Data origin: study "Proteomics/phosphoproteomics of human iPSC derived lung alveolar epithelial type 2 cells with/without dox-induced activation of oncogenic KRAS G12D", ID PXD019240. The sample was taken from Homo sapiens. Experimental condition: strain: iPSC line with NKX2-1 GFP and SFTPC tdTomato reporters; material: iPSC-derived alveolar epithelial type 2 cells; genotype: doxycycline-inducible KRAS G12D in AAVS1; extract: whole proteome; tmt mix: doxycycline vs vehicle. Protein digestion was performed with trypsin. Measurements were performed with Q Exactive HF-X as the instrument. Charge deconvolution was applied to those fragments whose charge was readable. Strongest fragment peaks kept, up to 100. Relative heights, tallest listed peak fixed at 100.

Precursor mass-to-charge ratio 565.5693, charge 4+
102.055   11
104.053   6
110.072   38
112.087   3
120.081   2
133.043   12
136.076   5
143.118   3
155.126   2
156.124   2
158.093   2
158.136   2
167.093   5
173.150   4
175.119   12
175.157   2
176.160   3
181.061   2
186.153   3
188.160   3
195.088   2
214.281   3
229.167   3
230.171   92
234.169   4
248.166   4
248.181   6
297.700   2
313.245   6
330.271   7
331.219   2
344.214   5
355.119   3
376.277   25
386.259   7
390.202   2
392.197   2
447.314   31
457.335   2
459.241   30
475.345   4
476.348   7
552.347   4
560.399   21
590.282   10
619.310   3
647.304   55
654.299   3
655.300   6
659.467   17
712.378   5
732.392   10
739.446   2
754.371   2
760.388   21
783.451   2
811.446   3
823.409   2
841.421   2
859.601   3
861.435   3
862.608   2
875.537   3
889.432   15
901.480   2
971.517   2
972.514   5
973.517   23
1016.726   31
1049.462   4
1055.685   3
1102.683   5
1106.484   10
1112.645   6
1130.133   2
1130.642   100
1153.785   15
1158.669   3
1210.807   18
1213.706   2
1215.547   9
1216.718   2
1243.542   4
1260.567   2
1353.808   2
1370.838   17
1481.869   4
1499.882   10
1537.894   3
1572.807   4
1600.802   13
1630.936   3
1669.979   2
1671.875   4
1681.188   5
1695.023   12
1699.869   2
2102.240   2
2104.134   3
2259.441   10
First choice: (+229.16)-NDMGLEC(+57.02)GHK(+229.16)VLAK(+229.16)
Estimated probability: 99%
Formula: C89[13C]12H170N23[15N]3O27S2
Calculated mass: 2258.2484 Da
Bonds covered: 13 of 13
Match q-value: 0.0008
Protein match: SH3 and PX domain-containing protein 2B (SH3PXD2B, A1X283)
Protein positions: 592-605
Precursor neutral mass: 2258.248 Da
Fragment ions:
E immonium: 102.055
M immonium: 104.053
H immonium: 110.072
C(cam) immonium: 133.043
internal GH-CO: 167.093
internal GH: 195.088
tag ion: 230.171
b1: 344.214
internal C(+57.02)GH: 355.119
y1: 376.277
y2: 447.314
internal K(+229.16)V: 457.335
b2: 459.241
internal GHK(+229.16): 552.347
y3: 560.399
b3: 590.282
a4: 619.310
b4: 647.304
y4: 659.467
internal C(+57.02)GHK(+229.16): 712.378
a5: 732.392
b5: 760.388
a6: 861.435
b6: 889.432
y5: 1016.726
b7: 1049.462
b8: 1106.484
precursor++: 1130.133
y6: 1153.785
y7: 1210.807
a9: 1215.547
b9: 1243.542
y8-NH3: 1353.808
y8: 1370.838
y9-H2O: 1481.869
y9: 1499.882
a10: 1572.807
b10: 1600.802
y11: 1669.979
a11: 1671.875
b11: 1699.869